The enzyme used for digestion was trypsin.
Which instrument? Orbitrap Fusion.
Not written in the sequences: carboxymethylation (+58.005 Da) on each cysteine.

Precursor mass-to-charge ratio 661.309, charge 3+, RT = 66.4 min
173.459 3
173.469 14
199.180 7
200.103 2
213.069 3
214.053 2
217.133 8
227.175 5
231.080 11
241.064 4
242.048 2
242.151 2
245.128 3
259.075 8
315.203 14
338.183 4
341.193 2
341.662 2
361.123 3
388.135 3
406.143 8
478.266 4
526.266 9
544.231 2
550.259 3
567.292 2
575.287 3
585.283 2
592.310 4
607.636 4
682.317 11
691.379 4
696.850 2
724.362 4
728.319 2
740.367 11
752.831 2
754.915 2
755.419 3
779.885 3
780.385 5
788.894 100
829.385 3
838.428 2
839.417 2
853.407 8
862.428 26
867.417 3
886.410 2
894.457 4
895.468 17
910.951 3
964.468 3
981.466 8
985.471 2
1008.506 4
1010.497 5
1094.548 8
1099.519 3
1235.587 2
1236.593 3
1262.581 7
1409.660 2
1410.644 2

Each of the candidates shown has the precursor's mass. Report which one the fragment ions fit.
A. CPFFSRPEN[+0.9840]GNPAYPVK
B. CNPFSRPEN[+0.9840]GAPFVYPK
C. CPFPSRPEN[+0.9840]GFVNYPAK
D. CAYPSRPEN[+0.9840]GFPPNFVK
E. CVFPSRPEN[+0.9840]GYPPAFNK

The answer is C, CPFPSRPEN[+0.9840]GFVNYPAK. b and y ions that find a matching peak: 5 for A, 1 for B, 16 for C, 2 for D and 1 for E.

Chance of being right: 99%
Identified fragments: 315.20 y3 +PAK, 478.27 y4 +Y, 592.31 y5 +N, 691.38 y6 +V, 895.47 y8 +GF, 1010.50 y9 +N[+0.9840], 1236.59 y11 +PE, 696.85 y12^2 +R, 740.37 y13^2 +S, 788.89 y14^2 +P, 526.27 y14^3, 862.43 y15^2 +F, 910.95 y16^2 +P, 607.64 y16^3, 259.08 b2 +CP, 406.14 b3 +F, 544.23 b9^2, 752.83 b13^2, 575.29 y5-NH3, 779.89 y14-H2O^2, 780.39 y14-NH3^2, 241.06 b2-H2O, 388.14 b3-H2O, 728.32 b6-H2O, 231.08 a2, 217.13 internal-PF-CO, 245.13 internal-PF, 341.19 internal-PSR, 567.29 internal-PSRPE, 682.32 internal-PSRPEN[+0.9840]